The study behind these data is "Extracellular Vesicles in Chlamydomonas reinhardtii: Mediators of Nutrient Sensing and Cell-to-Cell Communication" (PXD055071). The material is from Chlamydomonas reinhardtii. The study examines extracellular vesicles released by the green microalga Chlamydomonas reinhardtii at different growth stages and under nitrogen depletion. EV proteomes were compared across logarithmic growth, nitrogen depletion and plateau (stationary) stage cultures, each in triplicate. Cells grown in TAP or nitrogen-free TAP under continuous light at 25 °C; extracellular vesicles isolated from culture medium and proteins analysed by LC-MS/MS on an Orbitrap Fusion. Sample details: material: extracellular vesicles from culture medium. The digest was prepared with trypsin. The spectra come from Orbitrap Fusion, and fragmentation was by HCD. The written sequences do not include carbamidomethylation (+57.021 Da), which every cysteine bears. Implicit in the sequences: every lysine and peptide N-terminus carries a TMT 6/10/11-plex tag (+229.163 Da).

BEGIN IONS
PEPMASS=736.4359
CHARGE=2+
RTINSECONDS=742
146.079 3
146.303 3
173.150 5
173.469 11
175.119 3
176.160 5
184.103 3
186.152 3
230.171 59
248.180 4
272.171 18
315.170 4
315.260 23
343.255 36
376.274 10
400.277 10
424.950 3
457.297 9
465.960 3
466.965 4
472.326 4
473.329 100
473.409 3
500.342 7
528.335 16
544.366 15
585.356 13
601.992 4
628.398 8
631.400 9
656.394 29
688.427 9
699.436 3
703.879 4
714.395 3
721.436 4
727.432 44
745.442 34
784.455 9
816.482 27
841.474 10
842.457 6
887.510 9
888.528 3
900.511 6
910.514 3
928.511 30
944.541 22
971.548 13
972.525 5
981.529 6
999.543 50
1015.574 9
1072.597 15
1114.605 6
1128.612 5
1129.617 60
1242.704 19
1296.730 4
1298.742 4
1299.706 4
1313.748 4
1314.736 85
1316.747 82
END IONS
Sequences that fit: {"IGGAGAAGGSAPK": 0.99}
Explained intensity: 68% | Bond coverage: 12 of 12 | Species: Chlamydomonas reinhardtii | Residues whose order the peaks leave open: none
Fragment annotation:
m/z 230.171: intact tag
m/z 315.260: a1
m/z 343.255: b1
m/z 376.274: y1
m/z 400.277: b2
m/z 457.297: b3
m/z 473.329: y2
m/z 500.342: a4
m/z 528.335: b4
m/z 544.366: y3
m/z 585.356: b5
m/z 628.398: a6
m/z 631.400: y4
m/z 656.394: b6
m/z 688.427: y5
m/z 699.436: a7
m/z 727.432: b7
m/z 745.442: y6
m/z 784.455: b8
m/z 816.482: y7
m/z 841.474: b9
m/z 887.510: y8
m/z 900.511: a10
m/z 928.511: b10
m/z 944.541: y9
m/z 971.548: a11
m/z 981.529: b11-H2O
m/z 999.543: b11
m/z 1015.574: y10
m/z 1072.597: y11
m/z 1129.617: y12